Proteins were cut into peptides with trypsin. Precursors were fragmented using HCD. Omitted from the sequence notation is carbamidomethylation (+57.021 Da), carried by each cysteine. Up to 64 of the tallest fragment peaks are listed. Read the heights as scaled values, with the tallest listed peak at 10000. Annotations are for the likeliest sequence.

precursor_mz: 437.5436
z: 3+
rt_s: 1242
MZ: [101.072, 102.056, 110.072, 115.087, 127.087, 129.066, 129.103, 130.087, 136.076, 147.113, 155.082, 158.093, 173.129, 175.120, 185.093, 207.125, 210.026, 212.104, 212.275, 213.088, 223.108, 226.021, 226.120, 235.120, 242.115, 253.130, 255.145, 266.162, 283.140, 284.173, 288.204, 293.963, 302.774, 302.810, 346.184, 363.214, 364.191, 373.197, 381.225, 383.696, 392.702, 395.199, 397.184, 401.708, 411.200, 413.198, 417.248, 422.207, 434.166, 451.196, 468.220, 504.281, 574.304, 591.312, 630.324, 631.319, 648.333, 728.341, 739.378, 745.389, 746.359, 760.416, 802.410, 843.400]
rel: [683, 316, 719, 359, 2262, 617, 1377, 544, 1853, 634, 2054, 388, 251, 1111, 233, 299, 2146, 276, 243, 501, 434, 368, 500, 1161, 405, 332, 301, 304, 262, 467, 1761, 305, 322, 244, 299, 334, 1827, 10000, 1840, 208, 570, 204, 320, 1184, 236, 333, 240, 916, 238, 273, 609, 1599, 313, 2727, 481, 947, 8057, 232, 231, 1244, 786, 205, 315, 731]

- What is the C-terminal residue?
  Lysine [K].

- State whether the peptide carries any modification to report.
  No, none to report.

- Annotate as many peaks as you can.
  101.072 -> imm Q; 110.072 -> imm H; 127.087 -> a2; 129.103 -> y1-H2O; 130.087 -> y1-NH3; 136.076 -> imm Y; 147.113 -> y1; 155.082 -> b2; 255.145 -> a3; 266.162 -> y2-H2O; 283.140 -> b3; 284.173 -> y2; 363.214 -> y3-H2O; 381.225 -> y3; 397.184 -> b4; 411.200 -> int PQNA; 413.198 -> y7-H2O 2+; 422.207 -> y7 2+; 451.196 -> b5-NH3; 468.220 -> b5; 631.319 -> y5; 728.341 -> y6-H2O; 746.359 -> y6; 843.400 -> y7

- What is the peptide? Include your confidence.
  GPQNAPDSYPHK
Confidence: 99%
Probable second peptide in the scan: AGPGSSELR (2+), giving 129.066 -> b2; 175.120 -> y1; 226.120 -> b3; 288.204 -> y2; 417.248 -> y3; 504.281 -> y4; 591.312 -> y5; 648.333 -> y6; 745.389 -> y7; 802.410 -> y8